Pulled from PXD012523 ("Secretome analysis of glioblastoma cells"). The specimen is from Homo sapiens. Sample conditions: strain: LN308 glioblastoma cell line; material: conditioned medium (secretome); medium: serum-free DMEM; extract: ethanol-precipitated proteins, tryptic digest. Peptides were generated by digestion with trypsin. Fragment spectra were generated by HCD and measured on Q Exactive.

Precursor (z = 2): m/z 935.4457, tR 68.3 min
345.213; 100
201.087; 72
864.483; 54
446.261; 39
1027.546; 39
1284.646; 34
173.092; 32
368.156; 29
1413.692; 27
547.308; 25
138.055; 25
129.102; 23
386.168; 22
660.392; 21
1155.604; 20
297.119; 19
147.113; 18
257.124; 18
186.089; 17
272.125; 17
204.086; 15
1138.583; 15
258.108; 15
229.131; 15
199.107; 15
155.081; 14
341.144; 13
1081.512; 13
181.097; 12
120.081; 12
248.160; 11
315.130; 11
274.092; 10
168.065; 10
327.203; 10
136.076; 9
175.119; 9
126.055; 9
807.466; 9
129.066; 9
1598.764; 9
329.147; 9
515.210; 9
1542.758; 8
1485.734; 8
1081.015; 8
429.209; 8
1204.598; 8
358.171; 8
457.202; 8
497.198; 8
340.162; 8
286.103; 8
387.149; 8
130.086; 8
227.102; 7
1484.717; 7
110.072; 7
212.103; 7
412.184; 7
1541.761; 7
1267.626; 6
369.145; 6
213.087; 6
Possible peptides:
- AEAGGAEEQYGFLTTPTK (prob. 0.99)
Modifications: none
Molecular formula: C82H124N20O30
Calculated monoisotopic mass: 1868.8792 Da
Mass error: -1.3 ppm
Intensity explained: 77%
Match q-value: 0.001
Source protein: Microtubule-associated protein 1B (MAP1B, P46821)
Species: Homo sapiens
Observed mass: 1868.877 Da
Specificity: one end was not made by the enzyme
Order taken from the database: A1-E2
Assignments:
345.213; 100 <y3>
201.087; 72 <b2>
864.483; 54 <y8>
446.261; 39 <y4>
1027.546; 39 <y9>
1284.646; 34 <y11>
173.092; 32 <a2>
368.156; 29 <b5-H2O>
1413.692; 27 <y12>
547.308; 25 <y5>
138.055; 25 <none>
129.102; 23 <y1-H2O>
386.168; 22 <b5>
660.392; 21 <y6>
1155.604; 20 <y10>
297.119; 19 <none>
147.113; 18 <y1>
257.124; 18 <int AGGA>
186.089; 17 <int AGG>
272.125; 17 <b3>
204.086; 15 <none>
1138.583; 15 <y10-NH3>
258.108; 15 <int EQ>
229.131; 15 <none>
199.107; 15 <int TP>
155.081; 14 <none>
341.144; 13 <none>
1081.512; 13 <none>
181.097; 12 <int TP-H2O>
120.081; 12 <imm. F>
248.160; 11 <y2>
315.130; 11 <int EAGG>
274.092; 10 <none>
168.065; 10 <none>
327.203; 10 <y3-H2O>
136.076; 9 <imm. Y>
175.119; 9 <none>
126.055; 9 <none>
807.466; 9 <y7>
129.066; 9 <int AG>
1598.764; 9 <y15>
329.147; 9 <b4>
515.210; 9 <none>
1542.758; 8 <y14 M+1>
1485.734; 8 <none>
1081.015; 8 <none>
429.209; 8 <a6>
1204.598; 8 <none>
358.171; 8 <a5>
457.202; 8 <b6>
497.198; 8 <none>
340.162; 8 <none>
286.103; 8 <none>
387.149; 8 <int EEQ>
130.086; 8 <y1-NH3>
227.102; 7 <none>
1484.717; 7 <y13>
110.072; 7 <none>
212.103; 7 <none>
412.184; 7 <none>
1541.761; 7 <y14>
1267.626; 6 <y11-NH3>
369.145; 6 <none>
213.087; 6 <none>